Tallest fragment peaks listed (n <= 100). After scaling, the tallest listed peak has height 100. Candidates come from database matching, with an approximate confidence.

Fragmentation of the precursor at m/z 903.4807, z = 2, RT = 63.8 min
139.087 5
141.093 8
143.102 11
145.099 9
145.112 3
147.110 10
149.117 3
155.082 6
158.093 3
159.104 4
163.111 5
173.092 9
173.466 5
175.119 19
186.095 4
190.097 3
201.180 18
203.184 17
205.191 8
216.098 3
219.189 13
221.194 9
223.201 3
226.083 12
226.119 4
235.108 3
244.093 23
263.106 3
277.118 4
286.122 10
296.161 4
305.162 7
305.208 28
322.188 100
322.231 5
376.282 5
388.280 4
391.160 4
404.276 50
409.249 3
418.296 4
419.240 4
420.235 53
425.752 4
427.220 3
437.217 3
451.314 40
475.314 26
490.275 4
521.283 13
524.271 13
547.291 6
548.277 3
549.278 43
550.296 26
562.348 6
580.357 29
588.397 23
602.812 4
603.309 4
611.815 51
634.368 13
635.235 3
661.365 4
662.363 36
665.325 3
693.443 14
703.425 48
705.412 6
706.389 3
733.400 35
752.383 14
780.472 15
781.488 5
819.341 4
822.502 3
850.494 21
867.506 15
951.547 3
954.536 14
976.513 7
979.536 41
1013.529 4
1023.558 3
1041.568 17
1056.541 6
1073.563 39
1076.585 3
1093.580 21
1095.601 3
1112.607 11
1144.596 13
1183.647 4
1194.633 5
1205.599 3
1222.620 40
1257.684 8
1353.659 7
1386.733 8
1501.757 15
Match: [iTRAQ8plex]-DELAPPTLDLDFR
ID confidence: 99%
Modifications: an iTRAQ 8-plex tag on the N-terminus
Chemical formula: C74[13C]7H128N19[15N]O26
Calculated monoisotopic mass: 1804.9514 Da
Precursor error: -2.5 ppm
Share of listed intensity explained: 35%
Bonds covered: 10 of 12
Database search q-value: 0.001
Residues the ladder does not order: P6-L8
Interpreted peaks:
- 158.093: y1-NH3
- 175.119: y1
- 296.161: int(PPT)
- 305.162: y2-NH3
- 322.188: y2
- 420.235: b1
- 427.220: int(PTLD)
- 437.217: y3
- 521.283: a2
- 524.271: int(PPTLD)
- 549.278: b2
- 550.296: y4
- 634.368: a3
- 662.363: b3
- 665.325: y5
- 705.412: a4
- 733.400: b4
- 976.513: y8
- 1056.541: y9-NH3
- 1073.563: y9
- 1144.596: y10
- 1257.684: y11
- 1386.733: y12

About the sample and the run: The material is from Sus scrofa domesticus. Conditions of this sample: run type: fraction series; strain: Duroc x Landrace x Large White crossbred; material: longissimus dorsi skeletal muscle; multiplexed diets: control (1.31% lysine), lysine deficiency (0.83% lysine), lysine rescue, pooled reference; fraction: 12. Proteins were digested with trypsin. Recorded with HCD fragmentation (instrument: Orbitrap Fusion).